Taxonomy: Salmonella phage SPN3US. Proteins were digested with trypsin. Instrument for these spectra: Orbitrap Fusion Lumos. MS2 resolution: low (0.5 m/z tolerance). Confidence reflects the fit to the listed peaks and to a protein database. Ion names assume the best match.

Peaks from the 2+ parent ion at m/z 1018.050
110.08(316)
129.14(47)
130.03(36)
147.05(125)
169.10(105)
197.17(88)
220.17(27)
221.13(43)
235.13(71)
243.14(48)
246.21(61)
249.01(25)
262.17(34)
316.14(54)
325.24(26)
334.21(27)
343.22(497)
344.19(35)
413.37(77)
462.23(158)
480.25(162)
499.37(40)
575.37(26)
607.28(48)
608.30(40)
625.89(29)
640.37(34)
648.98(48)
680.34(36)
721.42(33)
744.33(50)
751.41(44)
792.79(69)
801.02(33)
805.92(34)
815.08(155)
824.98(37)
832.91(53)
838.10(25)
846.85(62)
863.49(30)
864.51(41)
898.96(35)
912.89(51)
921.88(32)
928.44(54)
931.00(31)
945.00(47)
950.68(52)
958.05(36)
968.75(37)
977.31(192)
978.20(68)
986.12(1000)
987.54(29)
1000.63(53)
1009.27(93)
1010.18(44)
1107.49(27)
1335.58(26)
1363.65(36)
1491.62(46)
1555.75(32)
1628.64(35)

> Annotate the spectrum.
mz,ion
147.05,y1
246.21,y2
343.22,y3
480.25,y4
608.30,y5
721.42,y6
1107.49,y10
744.33,b6
928.44,b8
1555.75,b14
325.24,y3-H2O
462.23,y4-H2O
243.14,a2
1009.27,precursor-H2O²⁺
110.08,imm H

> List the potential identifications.
RNM[+15.9949]INVALNNGTLQHPVK
Assignment confidence: 0.99

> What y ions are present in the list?
y1, y2, y3, y4, y5, y6 and y10.

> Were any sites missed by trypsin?
1 missed, following R1.